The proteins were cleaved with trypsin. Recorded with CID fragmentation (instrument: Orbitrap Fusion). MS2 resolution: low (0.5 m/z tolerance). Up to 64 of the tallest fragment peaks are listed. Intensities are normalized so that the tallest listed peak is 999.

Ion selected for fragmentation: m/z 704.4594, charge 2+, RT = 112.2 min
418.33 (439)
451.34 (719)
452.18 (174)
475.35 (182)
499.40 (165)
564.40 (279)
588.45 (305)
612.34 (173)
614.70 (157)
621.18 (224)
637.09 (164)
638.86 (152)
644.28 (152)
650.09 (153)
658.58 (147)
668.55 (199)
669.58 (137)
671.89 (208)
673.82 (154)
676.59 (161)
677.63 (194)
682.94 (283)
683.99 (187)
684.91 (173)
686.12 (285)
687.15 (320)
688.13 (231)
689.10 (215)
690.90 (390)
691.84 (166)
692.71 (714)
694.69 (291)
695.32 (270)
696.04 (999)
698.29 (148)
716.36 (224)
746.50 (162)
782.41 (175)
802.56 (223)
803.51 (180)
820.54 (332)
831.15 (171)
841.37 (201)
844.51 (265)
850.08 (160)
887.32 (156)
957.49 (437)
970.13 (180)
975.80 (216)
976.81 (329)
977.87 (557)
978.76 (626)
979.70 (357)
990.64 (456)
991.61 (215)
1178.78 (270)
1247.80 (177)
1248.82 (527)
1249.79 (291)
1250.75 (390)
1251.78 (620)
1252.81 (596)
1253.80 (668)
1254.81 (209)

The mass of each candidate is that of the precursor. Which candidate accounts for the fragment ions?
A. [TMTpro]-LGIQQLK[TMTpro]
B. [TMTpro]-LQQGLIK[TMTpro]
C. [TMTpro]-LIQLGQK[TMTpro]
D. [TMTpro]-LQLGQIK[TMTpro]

A, namely [TMTpro]-LGIQQLK[TMTpro]. In terms of matched b and y ions, the counts are 11 for A, 7 for B, 4 for C and 8 for D.

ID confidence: 0.98
Labelled peaks:
418.33 b1
451.34 y1
452.18 y1 isotope
475.35 b2
564.40 y2
588.45 b3
716.36 b4
820.54 y4
844.51 b5
957.49 b6
990.64 y6
991.61 y6 isotope